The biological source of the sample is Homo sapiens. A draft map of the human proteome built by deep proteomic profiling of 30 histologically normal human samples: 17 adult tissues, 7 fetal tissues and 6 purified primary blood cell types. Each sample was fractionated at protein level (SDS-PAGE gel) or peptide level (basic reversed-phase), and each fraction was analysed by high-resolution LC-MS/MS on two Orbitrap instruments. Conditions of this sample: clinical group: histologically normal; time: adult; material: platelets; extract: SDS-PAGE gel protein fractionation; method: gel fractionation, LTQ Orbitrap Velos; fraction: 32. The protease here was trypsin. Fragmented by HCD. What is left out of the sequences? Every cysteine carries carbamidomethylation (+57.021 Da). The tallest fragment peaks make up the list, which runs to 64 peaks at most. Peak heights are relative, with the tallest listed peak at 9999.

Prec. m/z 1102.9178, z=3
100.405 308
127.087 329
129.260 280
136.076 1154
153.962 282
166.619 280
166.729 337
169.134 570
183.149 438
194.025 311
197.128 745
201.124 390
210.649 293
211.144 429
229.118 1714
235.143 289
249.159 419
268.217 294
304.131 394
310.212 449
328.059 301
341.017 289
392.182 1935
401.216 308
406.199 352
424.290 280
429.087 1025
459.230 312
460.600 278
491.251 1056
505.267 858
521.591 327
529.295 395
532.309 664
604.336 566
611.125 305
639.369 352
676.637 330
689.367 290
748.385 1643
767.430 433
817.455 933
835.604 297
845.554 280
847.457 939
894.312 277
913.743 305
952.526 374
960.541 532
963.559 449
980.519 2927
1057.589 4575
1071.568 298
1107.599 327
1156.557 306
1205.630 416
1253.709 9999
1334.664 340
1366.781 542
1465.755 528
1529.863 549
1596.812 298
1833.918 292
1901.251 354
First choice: VEYVIGRYPQENK[Carbamyl]GTYIPVPIVSELQSGK
Confidence in the match: 0.99
PTMs: carbamylation on K13 | Molecular formula: C150H236N38O46 | Theoretical neutral mass: 3305.7296 Da | Matched intensity: 74% | Organism: Homo sapiens | Measured neutral mass: 3305.732 Da
Ions assigned: Y immonium 136.08, PV-CO internal 169.13, IP-CO internal 183.15, PV internal 197.13, a2 201.12, IP internal 211.14, b2 229.12, IPV internal 310.21, b3 392.18, y4-H2O 401.22, b4 491.25, EYVI internal 505.27, y10 2+ 529.30, y5 532.31, b5 604.34, PIVSEL internal 639.37, y7 748.39, b7 817.46, y8 847.46, a8 952.53, y9 960.54, b8 980.52, y10 1057.59, b10 1205.63, y12 1253.71, b11 1334.66, y13 1366.78, y14 1529.86